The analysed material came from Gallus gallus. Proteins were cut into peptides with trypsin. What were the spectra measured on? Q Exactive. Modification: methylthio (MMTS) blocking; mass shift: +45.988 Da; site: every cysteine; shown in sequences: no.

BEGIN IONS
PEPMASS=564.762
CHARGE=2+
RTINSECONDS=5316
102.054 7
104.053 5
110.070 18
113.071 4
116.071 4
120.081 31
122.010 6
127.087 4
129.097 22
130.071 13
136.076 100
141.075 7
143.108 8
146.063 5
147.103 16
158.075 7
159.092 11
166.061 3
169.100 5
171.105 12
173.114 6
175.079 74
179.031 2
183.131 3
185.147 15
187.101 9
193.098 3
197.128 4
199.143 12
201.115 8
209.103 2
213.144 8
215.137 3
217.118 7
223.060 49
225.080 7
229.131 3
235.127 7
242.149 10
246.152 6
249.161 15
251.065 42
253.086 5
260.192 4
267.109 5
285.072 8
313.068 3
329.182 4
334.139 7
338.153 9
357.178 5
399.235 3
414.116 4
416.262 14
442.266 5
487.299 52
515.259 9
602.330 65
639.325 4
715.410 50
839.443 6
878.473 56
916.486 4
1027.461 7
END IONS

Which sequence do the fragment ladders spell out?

Precursor neutral mass is 1127.509 Da (m/z 564.762, charge state 2+).

The y-ion series, read from the C-terminus, with a start of 19.018 (water plus a proton):
y? 416.262: +397.244 = an unread stretch
y? 487.299: +71.037 = A
y? 602.330: +115.031 = D
y? 715.410: +113.080 = L/I
y? 878.473: +163.063 = Y
y? 1027.461: +148.988 = C(+45.99)
Delta (MH+ - last y): 101.06 = T

Putting the steps together: TCYLDA[397.244 Da]. This is not a full sequence. Read L as L or I.

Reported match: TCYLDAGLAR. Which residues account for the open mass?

The gap of 397.244 is GLAR, calculated 397.244.
The peptide's calculated mass is 1127.510 Da.

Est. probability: 0.99
Peaks accounted for: 136.076 is immonium Y, 223.060 is a2, 229.131 is y2-NH3, 242.149 is AGL internal, 285.072 is CY-CO internal, 313.068 is CY internal, 357.178 is LDAG internal, 399.235 is y4-NH3, 414.116 is b3, 416.262 is y4, 487.299 is y5, 602.330 is y6, 715.410 is y7, 878.473 is y8, 1027.461 is y9